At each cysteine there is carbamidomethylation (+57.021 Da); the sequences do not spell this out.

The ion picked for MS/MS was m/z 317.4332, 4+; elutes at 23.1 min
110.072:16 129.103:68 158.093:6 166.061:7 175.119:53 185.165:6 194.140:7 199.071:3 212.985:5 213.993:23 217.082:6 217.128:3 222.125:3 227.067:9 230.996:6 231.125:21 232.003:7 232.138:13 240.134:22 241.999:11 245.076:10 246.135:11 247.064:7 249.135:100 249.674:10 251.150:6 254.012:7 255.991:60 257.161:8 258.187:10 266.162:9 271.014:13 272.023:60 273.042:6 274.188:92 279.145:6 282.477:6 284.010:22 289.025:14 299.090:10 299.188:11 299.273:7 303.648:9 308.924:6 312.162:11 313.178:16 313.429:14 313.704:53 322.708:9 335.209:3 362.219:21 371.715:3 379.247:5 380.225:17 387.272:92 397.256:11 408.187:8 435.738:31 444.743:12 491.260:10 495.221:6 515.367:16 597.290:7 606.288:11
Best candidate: KHIEDEKLVR - 0.99
Mass error: -4.3 ppm; Explained intensity: 60%; Organism: Homo sapiens; Observed mass: 1265.704 Da
Peaks accounted for:
mz,ion
249.135,b2-17
274.188,y2
387.272,y3
175.119,y1
313.704,y5-18^2
435.738,y7-18^2
362.219,b3-17
380.225,y6^2
515.367,y4
313.178,parent-17^4
110.072,imm(H)
313.429,parent-17^4 M+1
444.743,y7^2
246.135,b4-17^2
606.288,b5-17
312.162,b5^2
245.076,int(ED)
491.260,b4-17
249.674,y4-17^2
258.187,y4^2
266.162,b2
227.067,int(ED-18)
303.648,b5-17^2
322.708,y5^2
257.161,y2-17
194.140,y3^2
495.221,int(HIED)
158.093,y1-17
251.150,int(HI)
217.082,int(ED-28)
379.247,b3

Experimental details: The analysed material came from Homo sapiens. Cleaved with trypsin. The method of fragmentation was HCD.